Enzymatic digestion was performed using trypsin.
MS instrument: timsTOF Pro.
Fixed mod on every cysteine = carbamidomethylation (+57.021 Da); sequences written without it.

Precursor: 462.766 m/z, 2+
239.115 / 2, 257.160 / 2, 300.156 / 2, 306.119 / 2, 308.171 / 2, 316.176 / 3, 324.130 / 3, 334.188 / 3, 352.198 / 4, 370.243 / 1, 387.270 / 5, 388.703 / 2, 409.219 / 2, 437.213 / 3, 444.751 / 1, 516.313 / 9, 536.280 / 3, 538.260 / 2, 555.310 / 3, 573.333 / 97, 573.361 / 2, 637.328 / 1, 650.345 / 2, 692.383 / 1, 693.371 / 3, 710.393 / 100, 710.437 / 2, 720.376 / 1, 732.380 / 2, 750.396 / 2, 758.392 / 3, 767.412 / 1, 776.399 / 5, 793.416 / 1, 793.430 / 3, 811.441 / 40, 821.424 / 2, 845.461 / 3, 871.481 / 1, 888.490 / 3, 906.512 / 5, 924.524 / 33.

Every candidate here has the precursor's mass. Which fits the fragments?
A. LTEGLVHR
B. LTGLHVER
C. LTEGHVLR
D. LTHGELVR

D fits best. Series b and y, matched ions: 2 for A, 2 for B, 5 for C and 8 for D.

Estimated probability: 99%
Peak assignments:
239.115 → TH internal
257.160 → y2-NH3
300.156 → GEL internal
306.119 → HGE-H2O internal
324.130 → HGE internal
334.188 → b3-H2O
352.198 → b3
370.243 → y3-NH3
387.270 → y3
409.219 → b4
437.213 → HGEL internal
516.313 → y4
538.260 → b5
573.333 → y5
692.383 → y6-H2O
693.371 → y6-NH3
710.393 → y6
793.430 → y7-H2O
811.441 → y7
924.524 → precursor